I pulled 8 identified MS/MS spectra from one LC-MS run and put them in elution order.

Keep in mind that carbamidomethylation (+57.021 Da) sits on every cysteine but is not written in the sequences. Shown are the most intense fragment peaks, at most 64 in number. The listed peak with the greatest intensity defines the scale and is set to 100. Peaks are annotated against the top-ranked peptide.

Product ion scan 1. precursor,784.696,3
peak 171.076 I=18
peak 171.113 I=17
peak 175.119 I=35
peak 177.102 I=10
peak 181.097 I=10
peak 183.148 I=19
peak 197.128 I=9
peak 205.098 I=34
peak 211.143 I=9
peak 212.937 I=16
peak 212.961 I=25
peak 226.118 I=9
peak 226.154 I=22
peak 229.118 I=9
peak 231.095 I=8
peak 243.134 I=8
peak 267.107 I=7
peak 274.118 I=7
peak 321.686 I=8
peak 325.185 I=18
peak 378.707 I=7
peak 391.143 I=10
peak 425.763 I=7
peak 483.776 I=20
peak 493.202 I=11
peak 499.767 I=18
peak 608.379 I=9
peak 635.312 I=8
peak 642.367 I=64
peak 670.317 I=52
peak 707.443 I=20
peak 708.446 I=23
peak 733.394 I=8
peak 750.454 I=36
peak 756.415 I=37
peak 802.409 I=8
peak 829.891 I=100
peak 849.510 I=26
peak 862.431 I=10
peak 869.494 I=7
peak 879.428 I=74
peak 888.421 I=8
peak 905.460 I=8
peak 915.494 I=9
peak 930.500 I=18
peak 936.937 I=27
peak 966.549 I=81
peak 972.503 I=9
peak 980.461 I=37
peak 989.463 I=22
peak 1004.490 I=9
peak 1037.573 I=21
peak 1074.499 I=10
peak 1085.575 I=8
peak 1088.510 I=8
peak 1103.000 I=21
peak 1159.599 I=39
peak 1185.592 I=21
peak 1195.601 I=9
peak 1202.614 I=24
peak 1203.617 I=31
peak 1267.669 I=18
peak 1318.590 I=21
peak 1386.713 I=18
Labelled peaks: [(175.119, "y1"), (670.317, "y6"), (1318.590, "y12"), (829.891, "y15++"), (879.428, "y16++"), (936.937, "y17++"), (980.461, "y18++"), (1074.499, "y20++"), (1103.000, "y21++"), (205.098, "b2"), (274.118, "b3-H2O"), (177.102, "a2"), (391.143, "int(STSD)")]
Proposed sequence: FGSTSDVPSRPSSYVDYASSSR
Match confidence: good, 90%

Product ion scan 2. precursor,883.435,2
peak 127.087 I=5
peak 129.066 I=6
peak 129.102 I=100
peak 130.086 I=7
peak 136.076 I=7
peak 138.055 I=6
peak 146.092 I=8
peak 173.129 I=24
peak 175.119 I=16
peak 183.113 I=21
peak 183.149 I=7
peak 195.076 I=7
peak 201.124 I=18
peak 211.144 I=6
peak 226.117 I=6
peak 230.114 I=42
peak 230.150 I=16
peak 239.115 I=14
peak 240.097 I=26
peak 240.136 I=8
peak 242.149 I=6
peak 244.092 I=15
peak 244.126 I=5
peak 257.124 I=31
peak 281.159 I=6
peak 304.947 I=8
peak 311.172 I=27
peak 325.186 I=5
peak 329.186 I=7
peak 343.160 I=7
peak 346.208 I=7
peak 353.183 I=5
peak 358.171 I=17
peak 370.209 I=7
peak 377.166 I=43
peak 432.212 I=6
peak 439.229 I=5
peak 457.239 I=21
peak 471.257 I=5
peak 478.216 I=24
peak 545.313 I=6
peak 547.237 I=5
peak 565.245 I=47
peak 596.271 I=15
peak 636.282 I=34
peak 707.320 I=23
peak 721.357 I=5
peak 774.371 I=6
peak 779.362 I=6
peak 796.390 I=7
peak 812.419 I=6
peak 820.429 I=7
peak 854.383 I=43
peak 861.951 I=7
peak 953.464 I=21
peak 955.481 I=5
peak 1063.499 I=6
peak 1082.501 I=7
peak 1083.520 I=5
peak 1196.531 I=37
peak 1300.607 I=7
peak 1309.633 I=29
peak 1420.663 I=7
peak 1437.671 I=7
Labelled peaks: [(377.166, "y3"), (478.216, "y4"), (565.245, "y5"), (636.282, "y6"), (707.320, "y7"), (854.383, "y8"), (953.464, "y9"), (1082.501, "y10"), (1196.531, "y11"), (1309.633, "y12"), (1437.671, "y13"), (201.124, "b2"), (329.186, "b3"), (457.239, "b4"), (547.237, "y5-H2O"), (1420.663, "y13-NH3"), (774.371, "y14-H2O++"), (183.113, "b2-H2O"), (311.172, "b3-H2O"), (439.229, "b4-H2O"), (796.390, "b7-NH3"), (173.129, "a2"), (230.114, "int(TQ)"), (230.150, "int(TK)"), (242.149, "int(QL)"), (244.092, "int(NE)"), (257.124, "int(QQ)"), (343.160, "int(NEV)"), (358.171, "int(TQQ)"), (370.209, "int(QQL)"), (432.212, "int(STKD)"), (471.257, "int(TQQL)")]
Proposed sequence: VTQQLNEVFAASTKDD
Match confidence: firm, 99%

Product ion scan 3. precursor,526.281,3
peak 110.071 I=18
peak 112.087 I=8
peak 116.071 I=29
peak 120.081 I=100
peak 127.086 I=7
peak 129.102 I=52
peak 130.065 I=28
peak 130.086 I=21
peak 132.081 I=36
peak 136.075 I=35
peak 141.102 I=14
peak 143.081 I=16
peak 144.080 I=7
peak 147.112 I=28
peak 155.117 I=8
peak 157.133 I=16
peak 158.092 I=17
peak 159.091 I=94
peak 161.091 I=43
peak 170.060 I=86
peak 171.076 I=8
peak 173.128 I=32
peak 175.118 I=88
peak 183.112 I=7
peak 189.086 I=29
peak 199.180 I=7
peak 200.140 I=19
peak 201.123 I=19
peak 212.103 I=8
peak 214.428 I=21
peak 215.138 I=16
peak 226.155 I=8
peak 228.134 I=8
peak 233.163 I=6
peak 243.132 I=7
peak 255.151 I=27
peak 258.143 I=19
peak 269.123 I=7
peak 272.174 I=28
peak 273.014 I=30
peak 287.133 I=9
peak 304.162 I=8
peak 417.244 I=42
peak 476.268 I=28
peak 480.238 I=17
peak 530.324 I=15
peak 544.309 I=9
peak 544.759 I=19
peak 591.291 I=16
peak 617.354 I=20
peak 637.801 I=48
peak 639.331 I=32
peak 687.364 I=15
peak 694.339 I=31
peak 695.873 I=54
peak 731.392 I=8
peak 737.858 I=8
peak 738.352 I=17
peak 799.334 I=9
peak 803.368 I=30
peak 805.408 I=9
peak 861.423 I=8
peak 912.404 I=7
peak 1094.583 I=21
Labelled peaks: [(175.118, "y1"), (304.162, "y2"), (417.244, "y3"), (530.324, "y4"), (617.354, "y5"), (731.392, "y6"), (639.331, "y10++"), (695.873, "y11++"), (158.092, "y1-NH3"), (287.133, "y2-NH3"), (687.364, "y11-NH3++"), (272.174, "a2"), (112.087, "immonium R-NH3"), (120.081, "immonium F"), (159.091, "immonium W")]
Proposed sequence: WLNREFNSIIER
Match confidence: firm, 99%

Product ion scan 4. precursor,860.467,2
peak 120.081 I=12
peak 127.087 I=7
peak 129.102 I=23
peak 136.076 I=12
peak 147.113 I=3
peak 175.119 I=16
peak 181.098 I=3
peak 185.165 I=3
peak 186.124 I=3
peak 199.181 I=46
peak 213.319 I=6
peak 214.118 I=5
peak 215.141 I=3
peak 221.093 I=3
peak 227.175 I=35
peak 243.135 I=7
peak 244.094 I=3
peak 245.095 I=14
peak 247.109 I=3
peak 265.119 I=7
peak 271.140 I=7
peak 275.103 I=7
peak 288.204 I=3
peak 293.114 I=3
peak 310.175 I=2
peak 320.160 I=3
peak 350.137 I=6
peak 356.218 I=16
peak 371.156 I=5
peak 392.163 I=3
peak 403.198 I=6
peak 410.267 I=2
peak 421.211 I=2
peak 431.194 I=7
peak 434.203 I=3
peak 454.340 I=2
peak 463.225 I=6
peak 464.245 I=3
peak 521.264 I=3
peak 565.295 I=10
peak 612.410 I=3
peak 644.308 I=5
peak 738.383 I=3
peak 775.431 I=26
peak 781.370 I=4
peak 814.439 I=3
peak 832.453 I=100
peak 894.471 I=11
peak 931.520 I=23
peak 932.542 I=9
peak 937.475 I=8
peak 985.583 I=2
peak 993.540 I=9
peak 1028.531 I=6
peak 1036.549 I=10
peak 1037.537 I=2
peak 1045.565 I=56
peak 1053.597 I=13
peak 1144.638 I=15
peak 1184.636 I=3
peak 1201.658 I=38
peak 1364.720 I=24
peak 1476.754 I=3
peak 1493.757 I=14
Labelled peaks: [(175.119, "y1"), (464.245, "y4"), (565.295, "y5"), (775.431, "y7"), (832.453, "y8"), (931.520, "y9"), (1045.565, "y10"), (1144.638, "y11"), (1201.658, "y12"), (1364.720, "y13"), (1493.757, "y14"), (227.175, "b2"), (356.218, "b3"), (814.439, "y8-H2O"), (1028.531, "y10-NH3"), (1184.636, "y12-NH3"), (738.383, "y14-H2O++"), (199.181, "a2"), (186.124, "int(VN-CO)"), (214.118, "int(VN)"), (215.141, "int(IT)"), (221.093, "int(YG)"), (243.135, "int(IE)"), (265.119, "int(EY-CO)"), (271.140, "int(GVN)"), (275.103, "int(EY-H2O)"), (293.114, "int(EY)"), (320.160, "int(YGV)"), (350.137, "int(EYG)"), (434.203, "int(YGVN)"), (136.076, "immonium Y")]
Proposed sequence: LIEYGVNVGPITSTTR
Match confidence: firm, 99%

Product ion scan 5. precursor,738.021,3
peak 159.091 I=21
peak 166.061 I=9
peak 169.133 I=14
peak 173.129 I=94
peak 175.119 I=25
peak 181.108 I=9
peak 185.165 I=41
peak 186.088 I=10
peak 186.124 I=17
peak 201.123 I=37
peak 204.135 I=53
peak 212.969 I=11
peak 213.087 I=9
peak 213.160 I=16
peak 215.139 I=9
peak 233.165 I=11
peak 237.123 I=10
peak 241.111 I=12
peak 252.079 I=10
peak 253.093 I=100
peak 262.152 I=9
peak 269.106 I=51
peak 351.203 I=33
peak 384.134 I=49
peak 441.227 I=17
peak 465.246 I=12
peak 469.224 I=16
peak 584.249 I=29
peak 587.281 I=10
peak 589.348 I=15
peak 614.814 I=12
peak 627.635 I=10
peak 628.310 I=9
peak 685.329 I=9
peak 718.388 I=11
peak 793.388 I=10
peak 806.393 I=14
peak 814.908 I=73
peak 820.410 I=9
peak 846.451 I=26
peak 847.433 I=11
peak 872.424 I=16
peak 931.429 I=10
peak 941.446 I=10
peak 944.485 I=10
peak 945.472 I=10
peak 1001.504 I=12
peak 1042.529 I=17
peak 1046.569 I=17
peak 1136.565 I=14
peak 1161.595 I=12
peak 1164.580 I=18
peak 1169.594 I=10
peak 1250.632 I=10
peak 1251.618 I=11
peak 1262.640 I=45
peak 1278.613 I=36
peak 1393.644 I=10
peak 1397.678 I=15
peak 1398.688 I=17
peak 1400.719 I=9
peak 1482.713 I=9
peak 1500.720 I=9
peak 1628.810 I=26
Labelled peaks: [(204.135, "y2"), (351.203, "y3"), (465.246, "y4"), (628.310, "y5"), (685.329, "y6"), (1042.529, "y9"), (1400.719, "y12"), (1628.810, "y14"), (814.908, "y14++"), (872.424, "y15++"), (627.635, "y16+++"), (201.123, "b2"), (469.224, "b4"), (584.249, "b5"), (931.429, "b16++"), (186.124, "y2-H2O"), (806.393, "y14-NH3++"), (173.129, "a2"), (441.227, "a4"), (384.134, "int(MHD)"), (587.281, "int(PMAMR)")]
Proposed sequence: SIMHDPMAMRPFLGYNFGK
Match confidence: firm, 99%

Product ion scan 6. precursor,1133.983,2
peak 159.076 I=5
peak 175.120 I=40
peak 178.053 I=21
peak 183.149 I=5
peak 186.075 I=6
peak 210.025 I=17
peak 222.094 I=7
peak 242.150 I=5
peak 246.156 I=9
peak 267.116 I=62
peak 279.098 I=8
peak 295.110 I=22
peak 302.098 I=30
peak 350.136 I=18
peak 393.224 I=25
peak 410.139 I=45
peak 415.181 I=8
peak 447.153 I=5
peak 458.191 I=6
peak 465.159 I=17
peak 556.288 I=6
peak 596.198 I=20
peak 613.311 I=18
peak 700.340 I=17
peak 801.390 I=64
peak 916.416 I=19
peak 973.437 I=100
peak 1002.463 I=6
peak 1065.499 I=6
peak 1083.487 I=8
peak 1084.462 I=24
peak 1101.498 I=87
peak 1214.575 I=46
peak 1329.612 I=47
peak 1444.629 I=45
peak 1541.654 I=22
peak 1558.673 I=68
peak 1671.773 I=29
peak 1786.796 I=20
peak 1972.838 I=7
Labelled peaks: [(175.120, "y1"), (246.156, "y2"), (393.224, "y3"), (556.288, "y4"), (613.311, "y5"), (700.340, "y6"), (801.390, "y7"), (916.416, "y8"), (973.437, "y9"), (1101.498, "y10"), (1214.575, "y11"), (1329.612, "y12"), (1444.629, "y13"), (1558.673, "y14"), (1671.773, "y15"), (1786.796, "y16"), (1972.838, "y18"), (295.110, "b2"), (410.139, "b3"), (596.198, "b5"), (1083.487, "y10-H2O"), (1084.462, "y10-NH3"), (1541.654, "y14-NH3"), (267.116, "a2"), (242.150, "int(IQ)"), (279.098, "int(YD)"), (302.098, "int(DAD)"), (350.136, "int(YDA)"), (415.181, "int(DADL)"), (458.191, "int(DLND)"), (465.159, "int(YDAD)")]
Proposed sequence: MYDADLNDDIQGDTSGYFAR
Match confidence: firm, 99%

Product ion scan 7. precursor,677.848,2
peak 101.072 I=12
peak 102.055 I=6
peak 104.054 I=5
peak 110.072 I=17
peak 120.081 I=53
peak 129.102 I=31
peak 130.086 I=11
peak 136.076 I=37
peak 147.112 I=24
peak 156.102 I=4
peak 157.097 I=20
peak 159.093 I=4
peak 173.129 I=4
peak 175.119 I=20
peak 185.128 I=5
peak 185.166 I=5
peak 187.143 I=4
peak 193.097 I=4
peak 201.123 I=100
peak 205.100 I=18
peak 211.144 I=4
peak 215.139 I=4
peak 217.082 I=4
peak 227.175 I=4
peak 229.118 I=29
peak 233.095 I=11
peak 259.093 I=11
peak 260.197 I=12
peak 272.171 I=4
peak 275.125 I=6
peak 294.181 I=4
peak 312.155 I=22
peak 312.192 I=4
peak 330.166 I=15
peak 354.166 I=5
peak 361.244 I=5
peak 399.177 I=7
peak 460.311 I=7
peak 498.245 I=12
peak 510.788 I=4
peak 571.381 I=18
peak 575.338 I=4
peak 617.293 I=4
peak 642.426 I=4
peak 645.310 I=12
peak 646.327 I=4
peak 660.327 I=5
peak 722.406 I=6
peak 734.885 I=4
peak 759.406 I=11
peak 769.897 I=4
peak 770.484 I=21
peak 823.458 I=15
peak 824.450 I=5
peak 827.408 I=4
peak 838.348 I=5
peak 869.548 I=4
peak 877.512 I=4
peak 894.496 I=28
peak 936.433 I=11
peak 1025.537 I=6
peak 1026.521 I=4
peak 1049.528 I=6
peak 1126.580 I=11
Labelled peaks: [(147.112, "y1"), (260.197, "y2"), (460.311, "y4"), (575.338, "y5"), (722.406, "y6"), (823.458, "y7"), (894.496, "y8"), (1025.537, "y9"), (1126.580, "y10"), (229.118, "b2"), (330.166, "b3"), (129.102, "y1-H2O"), (130.086, "y1-NH3"), (312.155, "b3-H2O"), (201.123, "a2"), (187.143, "int(IT-CO)"), (205.100, "int(TM-CO)"), (215.139, "int(IT)"), (227.175, "int(IL)"), (233.095, "int(TM)"), (104.054, "immonium M"), (120.081, "immonium F")]
Proposed sequence: DITMATFDSILK
Match confidence: firm, 99%

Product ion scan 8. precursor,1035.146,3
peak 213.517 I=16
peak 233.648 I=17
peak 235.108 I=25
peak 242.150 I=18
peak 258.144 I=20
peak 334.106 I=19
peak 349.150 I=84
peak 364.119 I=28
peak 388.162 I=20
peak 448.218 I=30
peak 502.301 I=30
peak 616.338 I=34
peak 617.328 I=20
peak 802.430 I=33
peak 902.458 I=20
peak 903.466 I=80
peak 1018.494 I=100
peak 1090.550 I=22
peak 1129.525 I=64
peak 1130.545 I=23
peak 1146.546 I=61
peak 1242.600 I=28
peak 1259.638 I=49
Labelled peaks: [(502.301, "y4"), (616.338, "y5"), (802.430, "y6"), (903.466, "y7"), (1018.494, "y8"), (1146.546, "y9"), (1259.638, "y10"), (235.108, "b2"), (349.150, "b3"), (448.218, "b4"), (258.144, "y2-NH3"), (1129.525, "y9-NH3"), (1242.600, "y10-NH3"), (242.150, "int(LQ)"), (334.106, "int(M[+15.9949]DA)"), (364.119, "int(TM[+15.9949]D)")]
Proposed sequence: SFNVGPNPYTWFTM[+15.9949]DALQDTWNNLQK
Match confidence: good, 90%

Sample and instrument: The sample derives from Dreissena polymorpha. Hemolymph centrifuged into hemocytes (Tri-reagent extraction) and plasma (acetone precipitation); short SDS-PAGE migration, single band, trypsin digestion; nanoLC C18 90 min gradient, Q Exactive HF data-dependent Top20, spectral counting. Digestion of the proteins employed trypsin. Instrument: Q Exactive HF.